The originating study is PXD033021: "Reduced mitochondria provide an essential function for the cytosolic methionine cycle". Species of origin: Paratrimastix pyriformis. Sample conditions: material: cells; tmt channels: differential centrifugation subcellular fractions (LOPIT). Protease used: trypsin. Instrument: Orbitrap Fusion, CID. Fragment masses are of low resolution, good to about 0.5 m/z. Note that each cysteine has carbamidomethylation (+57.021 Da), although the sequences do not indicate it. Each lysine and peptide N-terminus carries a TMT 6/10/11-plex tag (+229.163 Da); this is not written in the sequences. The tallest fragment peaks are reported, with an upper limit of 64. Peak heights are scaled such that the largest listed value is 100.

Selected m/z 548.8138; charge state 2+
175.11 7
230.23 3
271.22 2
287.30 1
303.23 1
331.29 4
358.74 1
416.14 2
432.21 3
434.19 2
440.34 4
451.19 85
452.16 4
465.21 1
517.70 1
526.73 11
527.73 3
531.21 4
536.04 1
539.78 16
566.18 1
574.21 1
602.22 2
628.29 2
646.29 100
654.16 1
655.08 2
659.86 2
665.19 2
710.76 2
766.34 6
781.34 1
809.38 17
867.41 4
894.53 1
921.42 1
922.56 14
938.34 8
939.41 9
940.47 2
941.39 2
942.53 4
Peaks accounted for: y1 +R at 175.11; y3 +YL at 451.19; y6 +TVD at 766.34; b1 +T at 331.29; b2 +T at 432.21; b3 +V at 531.21; b4 +D at 646.29; b5 +Y at 809.38; b6 +L at 922.56; y3-NH3 at 434.19; p-H2O 2+ at 539.78; y3 M+1 at 452.16
Best candidate: TTVDYLR [0.99]
Mods: only the fixed ones
Monoisotopic mass: 1095.6127 Da
Precursor error: +0.3 ppm
Bonds covered: 6 of 6
From protein: S1/P1 Nuclease (PAPYR_6817, A0ABQ8UEG6)
Neutral mass: 1095.613 Da